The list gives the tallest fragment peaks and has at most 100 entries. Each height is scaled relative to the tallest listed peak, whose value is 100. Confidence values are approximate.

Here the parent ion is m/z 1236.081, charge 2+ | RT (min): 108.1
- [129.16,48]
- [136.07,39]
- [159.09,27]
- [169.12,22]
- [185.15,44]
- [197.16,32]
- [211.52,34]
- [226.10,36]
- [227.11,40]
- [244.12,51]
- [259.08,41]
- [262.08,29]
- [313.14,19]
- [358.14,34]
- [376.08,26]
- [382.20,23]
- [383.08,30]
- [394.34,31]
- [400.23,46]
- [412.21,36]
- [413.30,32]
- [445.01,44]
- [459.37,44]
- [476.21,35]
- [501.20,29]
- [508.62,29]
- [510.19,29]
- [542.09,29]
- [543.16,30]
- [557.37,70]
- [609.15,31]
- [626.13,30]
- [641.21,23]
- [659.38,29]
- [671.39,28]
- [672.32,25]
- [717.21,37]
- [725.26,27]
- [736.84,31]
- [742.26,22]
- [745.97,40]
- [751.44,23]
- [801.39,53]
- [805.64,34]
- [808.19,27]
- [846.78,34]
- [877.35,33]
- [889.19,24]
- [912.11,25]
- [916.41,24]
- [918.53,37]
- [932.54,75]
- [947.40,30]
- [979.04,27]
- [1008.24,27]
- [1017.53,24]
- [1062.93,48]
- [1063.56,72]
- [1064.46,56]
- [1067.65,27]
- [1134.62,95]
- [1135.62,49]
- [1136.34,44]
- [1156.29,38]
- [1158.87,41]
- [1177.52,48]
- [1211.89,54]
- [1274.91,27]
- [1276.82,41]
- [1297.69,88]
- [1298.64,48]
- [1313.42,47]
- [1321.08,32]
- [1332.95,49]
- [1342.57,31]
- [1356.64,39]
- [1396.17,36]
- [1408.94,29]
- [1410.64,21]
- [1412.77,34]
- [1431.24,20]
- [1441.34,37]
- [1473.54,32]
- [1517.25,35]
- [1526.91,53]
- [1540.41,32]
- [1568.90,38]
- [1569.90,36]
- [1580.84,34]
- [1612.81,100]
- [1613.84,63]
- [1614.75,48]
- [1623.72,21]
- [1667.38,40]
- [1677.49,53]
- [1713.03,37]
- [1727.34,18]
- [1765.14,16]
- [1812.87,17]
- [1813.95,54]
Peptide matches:
  SNGWDVTVSDLYAMNFNPVVSR (confidence 0.99)
Measured neutral mass: 2470.147 Da
Order taken from the database: S1-G3, W4-V6, T7-V8, S9-D10, N15-F16, P18-V20, S21-R22
Ion assignments:
  262.08 y(2)
  557.37 y(5)
  671.39 y(6)
  932.54 y(8)
  1063.56 y(9)
  1134.62 y(10)
  1297.69 y(11)
  1410.64 y(12)
  1612.81 y(14)
  1812.87 y(16)
  259.08 b(3)
  659.38 b(6)
  542.09 b(5)-H2O
  543.16 b(5)-NH3
  641.21 b(6)-H2O
  742.26 b(7)-H2O
  136.07 imm Y
  159.09 imm W
  1064.46 y(9) 13C
  1135.62 y(10) 13C
  1298.64 y(11) 13C
  1613.84 y(14) 13C

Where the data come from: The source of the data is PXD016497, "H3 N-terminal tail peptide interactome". Organism of origin: Xenopus laevis. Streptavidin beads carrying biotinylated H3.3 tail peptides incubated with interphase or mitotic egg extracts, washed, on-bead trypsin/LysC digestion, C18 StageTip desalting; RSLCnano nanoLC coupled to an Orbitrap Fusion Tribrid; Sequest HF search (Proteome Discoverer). Sample conditions: material: egg extract; extract: biotinylated H3.3 N-terminal tail peptide pull-down, streptavidin beads. Digestion was done with trypsin. Fragmentation method: HCD. Low-resolution MS/MS; allow 0.5 m/z on fragment masses.